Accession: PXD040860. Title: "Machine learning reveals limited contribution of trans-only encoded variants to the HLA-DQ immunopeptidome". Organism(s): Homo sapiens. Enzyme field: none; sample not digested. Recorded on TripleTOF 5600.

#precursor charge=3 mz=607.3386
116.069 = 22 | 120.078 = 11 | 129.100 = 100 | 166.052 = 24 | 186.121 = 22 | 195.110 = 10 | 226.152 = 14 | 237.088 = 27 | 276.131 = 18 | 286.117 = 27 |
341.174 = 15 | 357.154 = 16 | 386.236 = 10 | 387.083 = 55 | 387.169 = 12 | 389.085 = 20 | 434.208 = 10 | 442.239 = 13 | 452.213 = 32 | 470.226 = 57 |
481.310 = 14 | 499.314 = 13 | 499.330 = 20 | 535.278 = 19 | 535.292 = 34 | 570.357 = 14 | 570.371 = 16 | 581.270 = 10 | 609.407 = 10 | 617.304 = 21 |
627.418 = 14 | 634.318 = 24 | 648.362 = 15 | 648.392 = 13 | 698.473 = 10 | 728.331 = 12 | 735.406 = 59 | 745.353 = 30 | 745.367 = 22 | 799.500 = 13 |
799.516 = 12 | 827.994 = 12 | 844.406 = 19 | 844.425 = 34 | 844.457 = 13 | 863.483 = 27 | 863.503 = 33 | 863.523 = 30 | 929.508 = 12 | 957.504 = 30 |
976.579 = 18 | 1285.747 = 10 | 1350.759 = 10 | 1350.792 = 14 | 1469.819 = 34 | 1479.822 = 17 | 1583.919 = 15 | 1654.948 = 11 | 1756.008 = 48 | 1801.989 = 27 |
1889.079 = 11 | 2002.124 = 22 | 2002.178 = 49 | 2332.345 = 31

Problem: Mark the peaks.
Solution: y1 +M[+15.9949] (166.052), y2 +A (237.088), y5 +GKL (535.292), y6 +L (648.362), y7 +S (735.406), y8 +K (863.503), y9 +L (976.579), y12 +FQV (1350.792), y13 +E (1479.822), b3 +[-17.0265]-QTK (341.174), b4 +E (470.226), b5 +F (617.304), b6 +Q (745.353), b7 +V (844.425), b8 +L (957.504), b11 +KSL (1285.747), b14 +GKL (1583.919), b15 +A (1654.948), b15²⁺ (827.994), y8-CH4SO (799.500), b4-H2O (452.213), b6-NH3 (728.331), a8 (929.508), KSLG internal (386.236), imm F (120.078)

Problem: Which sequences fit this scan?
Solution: [-17.0265]-QTKEFQVLKSLGKLAM[+15.9949] (confidence 0.99)